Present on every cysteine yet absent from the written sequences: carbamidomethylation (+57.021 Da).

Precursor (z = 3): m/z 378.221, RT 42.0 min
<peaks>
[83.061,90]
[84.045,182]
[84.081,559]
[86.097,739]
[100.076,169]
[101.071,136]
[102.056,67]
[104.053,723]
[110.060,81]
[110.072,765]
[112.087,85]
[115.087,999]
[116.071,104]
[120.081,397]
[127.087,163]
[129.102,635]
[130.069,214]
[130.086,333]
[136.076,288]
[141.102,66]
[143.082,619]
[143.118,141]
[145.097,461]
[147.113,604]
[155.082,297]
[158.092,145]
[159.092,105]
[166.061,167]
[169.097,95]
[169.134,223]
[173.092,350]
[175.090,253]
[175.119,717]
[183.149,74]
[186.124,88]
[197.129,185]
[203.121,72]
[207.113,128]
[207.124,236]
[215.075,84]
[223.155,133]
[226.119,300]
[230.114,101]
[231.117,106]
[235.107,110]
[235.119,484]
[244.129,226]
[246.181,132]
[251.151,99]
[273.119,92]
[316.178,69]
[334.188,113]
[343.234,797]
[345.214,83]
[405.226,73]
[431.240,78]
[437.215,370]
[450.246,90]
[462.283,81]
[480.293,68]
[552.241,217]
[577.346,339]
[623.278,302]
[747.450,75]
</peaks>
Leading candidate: AAATAAVPHPVK
Certainty: firm, 98%
Mods: none
Calculated monoisotopic mass: 1131.6400 Da
Intensity explained: 42%
Backbone bonds with an ion: 7 of 11
Residues whose order the peaks leave open: A3-A5, A6-V7
Marked peaks:
84.081,immonium K-NH3
110.072,immonium H
115.087,a2
129.102,y1-H2O
130.086,y1-NH3
143.082,b2
147.113,y1
186.124,a3
226.119,internal AAT-H2O
244.129,internal AAT
246.181,y2
334.188,internal VPH
343.234,y3
405.226,internal AVPH
431.240,internal VPHP
462.283,y4-H2O
480.293,y4
577.346,y5
747.450,y7

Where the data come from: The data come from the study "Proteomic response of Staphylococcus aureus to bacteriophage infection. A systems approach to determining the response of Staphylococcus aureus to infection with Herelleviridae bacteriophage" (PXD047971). The sample derives from Staphylococcus aureus. The sample: strain: SA191REV (sequence type 239); material: cells; medium: LB. Protease for the digest: trypsin. The experiment used Q Exactive HF as its mass spectrometer.